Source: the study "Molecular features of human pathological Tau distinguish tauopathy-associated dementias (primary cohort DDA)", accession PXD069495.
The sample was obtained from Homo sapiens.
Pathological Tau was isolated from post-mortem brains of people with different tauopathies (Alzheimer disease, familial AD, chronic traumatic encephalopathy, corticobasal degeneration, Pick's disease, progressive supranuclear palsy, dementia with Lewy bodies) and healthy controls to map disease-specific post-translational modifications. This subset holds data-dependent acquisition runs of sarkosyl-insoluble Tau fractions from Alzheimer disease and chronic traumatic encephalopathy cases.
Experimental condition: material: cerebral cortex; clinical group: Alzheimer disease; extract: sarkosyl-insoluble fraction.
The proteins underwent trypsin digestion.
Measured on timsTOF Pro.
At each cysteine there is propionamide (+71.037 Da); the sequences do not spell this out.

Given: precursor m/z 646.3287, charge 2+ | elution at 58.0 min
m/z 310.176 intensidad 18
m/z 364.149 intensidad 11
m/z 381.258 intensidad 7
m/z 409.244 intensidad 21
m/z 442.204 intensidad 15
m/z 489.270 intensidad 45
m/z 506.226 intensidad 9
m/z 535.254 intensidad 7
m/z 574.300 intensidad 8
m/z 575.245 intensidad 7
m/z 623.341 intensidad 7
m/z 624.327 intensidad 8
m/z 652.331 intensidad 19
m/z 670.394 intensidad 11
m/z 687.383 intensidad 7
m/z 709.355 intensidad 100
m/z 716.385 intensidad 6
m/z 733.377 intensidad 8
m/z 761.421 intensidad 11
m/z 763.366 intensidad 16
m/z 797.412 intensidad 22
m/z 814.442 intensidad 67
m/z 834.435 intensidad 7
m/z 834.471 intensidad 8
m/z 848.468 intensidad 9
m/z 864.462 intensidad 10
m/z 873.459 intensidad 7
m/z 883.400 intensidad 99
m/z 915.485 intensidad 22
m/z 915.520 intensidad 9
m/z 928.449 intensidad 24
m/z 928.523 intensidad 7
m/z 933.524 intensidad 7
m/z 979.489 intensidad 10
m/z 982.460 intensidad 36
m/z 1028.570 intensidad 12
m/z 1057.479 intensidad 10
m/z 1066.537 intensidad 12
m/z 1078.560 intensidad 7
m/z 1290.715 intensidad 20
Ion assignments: y5 at 489.270; y6 +Y at 652.331; y7 +G at 709.355; y8 +C at 883.400; y8++ at 442.204; y9 +V at 982.460; b3 +(-17.03)-QVV at 310.176; b4 +V at 409.244
Best match: (-17.03)-QVVVCGYGEVGK
Estimated confidence: high
Calculated monoisotopic mass: 1290.6278 Da | Bond coverage: 5 of 11 | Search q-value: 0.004 | Order not fixed by the main ion series: Q1-V3, G8-K12